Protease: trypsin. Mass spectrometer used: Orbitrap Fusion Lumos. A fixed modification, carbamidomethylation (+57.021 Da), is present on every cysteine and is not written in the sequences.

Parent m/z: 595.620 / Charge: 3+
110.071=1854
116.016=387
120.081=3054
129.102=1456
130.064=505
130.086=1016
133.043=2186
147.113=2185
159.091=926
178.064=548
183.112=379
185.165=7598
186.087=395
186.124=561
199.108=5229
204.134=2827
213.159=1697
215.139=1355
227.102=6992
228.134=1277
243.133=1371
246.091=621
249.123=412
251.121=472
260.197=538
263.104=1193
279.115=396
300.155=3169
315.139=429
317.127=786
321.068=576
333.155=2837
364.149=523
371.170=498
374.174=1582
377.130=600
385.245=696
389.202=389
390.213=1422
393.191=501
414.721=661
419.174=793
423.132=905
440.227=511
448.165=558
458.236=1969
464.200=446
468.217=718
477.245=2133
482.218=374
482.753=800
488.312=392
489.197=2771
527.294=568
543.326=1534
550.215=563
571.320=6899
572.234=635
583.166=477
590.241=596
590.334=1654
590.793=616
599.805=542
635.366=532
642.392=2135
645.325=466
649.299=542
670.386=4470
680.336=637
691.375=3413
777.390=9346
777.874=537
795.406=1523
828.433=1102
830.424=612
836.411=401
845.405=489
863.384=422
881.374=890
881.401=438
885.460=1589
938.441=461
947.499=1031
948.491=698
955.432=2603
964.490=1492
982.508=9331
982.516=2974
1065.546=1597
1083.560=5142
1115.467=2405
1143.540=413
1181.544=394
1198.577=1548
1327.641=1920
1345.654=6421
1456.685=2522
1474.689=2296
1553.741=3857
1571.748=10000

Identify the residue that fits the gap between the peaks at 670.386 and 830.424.
gap=160.038; residue=cysteine (C) with carbamidomethylation; residue mass=160.031

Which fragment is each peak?
147.113 = y_1 +K; 260.197 = y_2 +L; 488.312 = y_4 +DL; 635.366 = y_5 +F; 795.406 = y_6 +C; 955.432 = y_7 +C; 1115.467 = y_8 +C; 458.236 = b_4; 571.320 = b_5 +L; 670.386 = b_6 +V; 830.424 = b_7 +C; 129.102 = y_1-H2O; 130.086 = y_1-NH3; 777.390 = y_6-H2O; 389.202 = y_6-H2O²⁺; 440.227 = b_4-H2O; 543.326 = a_5; 642.392 = a_6; 423.132 = CFD internal; 583.166 = CCFD internal; 120.081 = F immonium; 133.043 = C(cam) immonium

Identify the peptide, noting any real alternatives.
RAETLVCCCFDLLK (firm)

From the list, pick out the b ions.
b4, b5, b6 and b7.

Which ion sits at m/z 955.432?
Ion: y_7. m/z: 955.432. Corresponds to the last 7 residues (CCFDLLK), charge 1+.